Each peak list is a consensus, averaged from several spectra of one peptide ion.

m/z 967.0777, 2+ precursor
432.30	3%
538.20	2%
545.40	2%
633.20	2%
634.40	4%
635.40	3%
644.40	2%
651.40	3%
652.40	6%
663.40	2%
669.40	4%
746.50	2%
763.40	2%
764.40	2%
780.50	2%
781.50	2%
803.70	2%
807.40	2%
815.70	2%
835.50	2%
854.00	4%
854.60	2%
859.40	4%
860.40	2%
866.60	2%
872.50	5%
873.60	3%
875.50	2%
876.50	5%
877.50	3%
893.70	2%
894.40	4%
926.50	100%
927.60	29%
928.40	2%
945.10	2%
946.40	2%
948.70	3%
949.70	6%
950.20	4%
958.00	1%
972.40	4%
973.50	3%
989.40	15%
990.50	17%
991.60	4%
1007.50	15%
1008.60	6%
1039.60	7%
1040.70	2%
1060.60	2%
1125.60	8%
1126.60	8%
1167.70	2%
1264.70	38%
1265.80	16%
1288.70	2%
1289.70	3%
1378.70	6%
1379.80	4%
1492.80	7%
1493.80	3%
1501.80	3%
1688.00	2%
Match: LLTINNPQIPGQVISVVK (firm, 99%)
PTMs: none; Formula: C88H153N23O25; Explained intensity: 76%
Fragment annotation: 432.30 (y4); 545.40 (y5); 644.40 (y6); 926.50 (y9); 1039.60 (y10); 1264.70 (y12); 1378.70 (y13); 1492.80 (y14); 854.00 (y16²⁺); 669.40 (b6); 894.40 (b8); 1007.50 (b9); 1289.70 (b12); 1501.80 (b14); 1688.00 (b16); 651.40 (b6-H2O); 652.40 (b6-NH3); 876.50 (b8-H2O); 989.40 (b9-H2O); 990.50 (b9-NH3); 866.60 (a8); 927.60 (y9+i); 991.60 (b9-NH3+i); 1008.60 (b9+i); 1040.70 (y10+i); 1265.80 (y12+i); 1379.80 (y13+i); 1493.80 (y14+i)

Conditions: Species sampled: Schizosaccharomyces pombe. The fragmentation method was CID. Expect fragment mass errors of up to 0.5 m/z.